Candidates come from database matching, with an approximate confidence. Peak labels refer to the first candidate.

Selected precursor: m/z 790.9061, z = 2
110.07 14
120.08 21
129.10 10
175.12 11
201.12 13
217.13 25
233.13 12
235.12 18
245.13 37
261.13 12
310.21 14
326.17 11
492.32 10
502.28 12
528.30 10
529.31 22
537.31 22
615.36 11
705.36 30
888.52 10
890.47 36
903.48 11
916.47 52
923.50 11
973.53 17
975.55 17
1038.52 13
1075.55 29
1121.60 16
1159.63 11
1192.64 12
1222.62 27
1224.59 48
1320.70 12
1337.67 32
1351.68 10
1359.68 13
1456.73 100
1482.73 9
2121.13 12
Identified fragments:
  120.08 immonium F
  129.10 y1-H2O
  233.13 a2
  261.13 b2
  705.36 y6
  1121.60 y10
  1192.64 y11
  1320.70 y13
Candidate peptides: {"M(+15.99)LGAAGFVIPEAFNK": "75%"}

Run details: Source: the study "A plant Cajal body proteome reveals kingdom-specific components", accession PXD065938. This sample is of Nicotiana benthamiana origin. Sample conditions: material: leaf nuclear fractions and isolated Cajal bodies; extract: fluorescence-activated sorted nuclei and particles, crosslink reversed; method: label-free, Orbitrap Exploris 480, top20 HCD; pooled peak list. Proteolysis: trypsin. Note that fragments of known charge are reported as if singly charged.